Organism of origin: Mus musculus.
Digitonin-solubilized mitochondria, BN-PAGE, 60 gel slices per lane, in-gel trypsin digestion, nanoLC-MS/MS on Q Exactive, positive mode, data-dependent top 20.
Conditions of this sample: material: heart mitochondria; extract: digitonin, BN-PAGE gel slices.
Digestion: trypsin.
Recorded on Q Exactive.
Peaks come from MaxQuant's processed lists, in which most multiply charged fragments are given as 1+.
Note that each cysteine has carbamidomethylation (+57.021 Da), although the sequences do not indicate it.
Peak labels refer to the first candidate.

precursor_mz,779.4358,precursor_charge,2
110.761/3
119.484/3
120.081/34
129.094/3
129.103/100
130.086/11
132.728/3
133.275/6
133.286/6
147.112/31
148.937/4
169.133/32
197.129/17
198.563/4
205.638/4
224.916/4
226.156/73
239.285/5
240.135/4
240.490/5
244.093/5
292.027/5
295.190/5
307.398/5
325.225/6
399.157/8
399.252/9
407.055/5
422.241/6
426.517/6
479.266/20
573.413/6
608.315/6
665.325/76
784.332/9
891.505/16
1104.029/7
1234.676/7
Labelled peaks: [(147.112, "y1 +K"), (422.241, "y4 +AGF"), (479.266, "y5 +G"), (608.315, "y6 +E"), (665.325, "y7 +G"), (891.505, "y9 +LI"), (197.129, "b2 +VP"), (325.225, "b3 +K"), (129.103, "y1-H2O"), (130.086, "y1-NH3"), (169.133, "a2"), (226.156, "int(PK)"), (244.093, "int(EN)"), (120.081, "imm. F")]
Top hit: VPKENVLIGEGAGFK
Confidence: high
Runners-up: none found
Modified residues: none | Theoretical neutral mass: 1556.8562 Da | Intensity explained: 77% | Bond coverage: 8 of 14 | From protein: Medium-chain specific acyl-CoA dehydrogenase, mitochondrial (Acadm, P45952) | Species: Mus musculus | Precursor neutral mass: 1556.857 Da | Order taken from the database: V1-P2, E4-V6, A12-F14